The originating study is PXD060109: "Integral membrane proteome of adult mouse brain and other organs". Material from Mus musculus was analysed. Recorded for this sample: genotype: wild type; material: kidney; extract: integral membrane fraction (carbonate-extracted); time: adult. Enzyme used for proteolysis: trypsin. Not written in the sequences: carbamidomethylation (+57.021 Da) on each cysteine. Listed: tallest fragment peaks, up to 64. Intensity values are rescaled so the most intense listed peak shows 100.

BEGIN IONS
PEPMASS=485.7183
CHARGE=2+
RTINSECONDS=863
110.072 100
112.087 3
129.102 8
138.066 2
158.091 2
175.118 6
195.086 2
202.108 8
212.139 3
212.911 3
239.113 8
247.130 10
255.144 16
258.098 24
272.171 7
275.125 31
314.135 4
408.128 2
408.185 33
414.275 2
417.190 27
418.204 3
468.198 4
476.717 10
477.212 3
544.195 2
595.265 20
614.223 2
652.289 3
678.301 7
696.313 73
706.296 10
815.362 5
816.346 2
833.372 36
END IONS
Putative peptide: HHTCYPR
Estimated confidence: 0.99
Mods: only the fixed ones | Precursor mass error: -1.9 ppm | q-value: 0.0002 | Protein match: Low-density lipoprotein receptor-related protein 2 (Lrp2, A2ARV4) | Position in protein: 262-268 | Species: Mus musculus | Measured neutral mass: 969.422 Da | Order not shown by the fragments: C4-Y5
Assigned peaks: 175.118: y(1)+, 272.171: y(2)+, 595.265: y(4)+, 696.313: y(5)+, 833.372: y(6)+, 417.190: y(6)++, 275.125: b(2)+, 158.091: y(1)-NH3+, 255.144: y(2)-NH3+, 418.204: y(3)-NH3+, 678.301: y(5)-H2O+, 815.362: y(6)-H2O+, 816.346: y(6)-NH3+, 408.185: y(6)-H2O++, 247.130: a(2)+, 476.717: precursor-H2O++, 239.113: int(HT), 110.072: immonium H, 112.087: immonium R-NH3